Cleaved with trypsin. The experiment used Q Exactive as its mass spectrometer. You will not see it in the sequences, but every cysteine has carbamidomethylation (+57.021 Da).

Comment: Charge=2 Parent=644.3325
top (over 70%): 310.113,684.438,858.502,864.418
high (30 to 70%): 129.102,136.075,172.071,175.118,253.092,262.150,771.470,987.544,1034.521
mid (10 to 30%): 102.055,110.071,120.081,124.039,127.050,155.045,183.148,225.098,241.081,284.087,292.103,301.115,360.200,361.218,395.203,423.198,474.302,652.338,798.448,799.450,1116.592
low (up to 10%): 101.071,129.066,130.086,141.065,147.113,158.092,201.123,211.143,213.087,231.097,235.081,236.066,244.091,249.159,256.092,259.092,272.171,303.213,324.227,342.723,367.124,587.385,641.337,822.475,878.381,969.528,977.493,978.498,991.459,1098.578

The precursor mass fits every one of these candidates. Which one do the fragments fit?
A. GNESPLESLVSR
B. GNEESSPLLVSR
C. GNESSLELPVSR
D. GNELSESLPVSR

Answer: B (GNEESSPLLVSR).

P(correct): 0.99
Annotation: 102.055 is imm(E); 155.045 is b2-NH3; 158.092 is y1-NH3; 172.071 is b2; 175.118 is y1; 183.148 is int PL-CO; 211.143 is int PL; 231.097 is int EE-CO; 241.081 is int EE-H2O; 244.091 is int NE; 259.092 is int EE; 262.150 is y2; 284.087 is b3-NH3; 301.115 is b3; 324.227 is int PLL; 342.723 is y6^2+; 361.218 is y3; 474.302 is y4; 587.385 is y5; 684.438 is y6; 771.470 is y7; 858.502 is y8; 969.528 is y9-H2O; 987.544 is y9; 1098.578 is y10-H2O; 1116.592 is y10